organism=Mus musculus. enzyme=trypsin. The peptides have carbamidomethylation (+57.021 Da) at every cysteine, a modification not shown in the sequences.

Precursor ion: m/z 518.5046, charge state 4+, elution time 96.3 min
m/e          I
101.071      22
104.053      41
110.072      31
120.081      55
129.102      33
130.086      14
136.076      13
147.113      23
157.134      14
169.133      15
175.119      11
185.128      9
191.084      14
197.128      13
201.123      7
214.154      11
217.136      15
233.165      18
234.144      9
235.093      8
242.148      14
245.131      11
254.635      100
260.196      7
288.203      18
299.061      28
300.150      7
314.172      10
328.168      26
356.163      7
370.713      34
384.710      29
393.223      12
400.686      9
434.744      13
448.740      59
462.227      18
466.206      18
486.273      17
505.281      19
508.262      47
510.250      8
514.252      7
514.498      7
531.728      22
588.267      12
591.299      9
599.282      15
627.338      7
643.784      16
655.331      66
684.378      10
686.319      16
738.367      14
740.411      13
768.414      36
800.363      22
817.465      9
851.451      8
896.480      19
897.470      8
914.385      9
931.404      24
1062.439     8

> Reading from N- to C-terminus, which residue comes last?
K, lysine.

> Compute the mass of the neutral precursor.
The neutral mass is 2069.989 Da, from (m/z − 1.00728) × 4.

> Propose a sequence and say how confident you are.
HRVDFLQLMMNSHNNSK
Match confidence: firm, 99%

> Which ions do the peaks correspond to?
147.11 -> y1, 234.14 -> y2, 462.23 -> y4, 599.28 -> y5, 300.15 -> y5^2, 686.32 -> y6, 800.36 -> y7, 400.69 -> y7^2, 931.40 -> y8, 466.21 -> y8^2, 1062.44 -> y9, 531.73 -> y9^2, 588.27 -> y10^2, 508.26 -> b4, 254.64 -> b4^2, 655.33 -> b5, 328.17 -> b5^2, 768.41 -> b6, 384.71 -> b6^2, 896.48 -> b7, 448.74 -> b7^2, 505.28 -> b8^2, 129.10 -> y1-H2O, 130.09 -> y1-NH3, 914.39 -> y8-NH3, 643.78 -> y11-NH3^2, 627.34 -> a5, 514.25 -> precursor-NH3^4, 214.15 -> int. LQ-CO, 217.14 -> int. LM-CO, 242.15 -> int. LQ, 245.13 -> int. LM, 486.27 -> int. LQLM, 101.07 -> imm(Q), 104.05 -> imm(M), 110.07 -> imm(H), 120.08 -> imm(F), 514.50 -> precursor-NH3^4+i